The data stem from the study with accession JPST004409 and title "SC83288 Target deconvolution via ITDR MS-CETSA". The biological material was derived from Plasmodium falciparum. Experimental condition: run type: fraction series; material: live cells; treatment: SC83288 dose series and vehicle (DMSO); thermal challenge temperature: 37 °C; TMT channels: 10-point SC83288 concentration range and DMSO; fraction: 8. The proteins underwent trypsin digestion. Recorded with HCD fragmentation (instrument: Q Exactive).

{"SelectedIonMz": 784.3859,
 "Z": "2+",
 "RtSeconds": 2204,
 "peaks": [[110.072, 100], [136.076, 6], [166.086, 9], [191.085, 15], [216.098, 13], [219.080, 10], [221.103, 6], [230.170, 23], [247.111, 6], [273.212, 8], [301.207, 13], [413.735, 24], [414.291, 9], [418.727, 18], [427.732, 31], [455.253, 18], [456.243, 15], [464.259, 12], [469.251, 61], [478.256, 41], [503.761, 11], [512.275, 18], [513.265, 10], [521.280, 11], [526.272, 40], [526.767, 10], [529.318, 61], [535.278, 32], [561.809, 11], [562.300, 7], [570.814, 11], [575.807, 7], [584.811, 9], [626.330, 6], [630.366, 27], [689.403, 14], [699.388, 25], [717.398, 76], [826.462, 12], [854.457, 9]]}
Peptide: [+229.1629]-ALDTSHTNVM[+15.9949]AY
Confidence in the match: 0.99
Could also be: none in contention
Elemental formula: C64[13C]4H107N16[15N]O23S
Mass error: +1.4 ppm
Bond coverage: 9 of 11
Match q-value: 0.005
Neutral mass: 1566.757 Da
Cleavage: one end was not made by the enzyme
What each peak is: immonium H at 110.07 | immonium Y at 136.08 | M[+15.9949]A-CO internal at 191.09 | TN internal at 216.10 | M[+15.9949]A internal at 219.08 | whole tag at 230.17 | VM[+15.9949] internal at 247.11 | a1 at 273.21 | b1 at 301.21 | b2 at 414.29 | b6-H2O^2 at 418.73 | b6^2 at 427.73 | b7-H2O^2 at 469.25 | b7^2 at 478.26 | b8-H2O^2 at 526.27 | b8-NH3^2 at 526.77 | b3 at 529.32 | b8^2 at 535.28 | b9-H2O^2 at 575.81 | b9^2 at 584.81 | b4 at 630.37 | a5 at 689.40 | b5-H2O at 699.39 | b5 at 717.40 | a6 at 826.46 | b6 at 854.46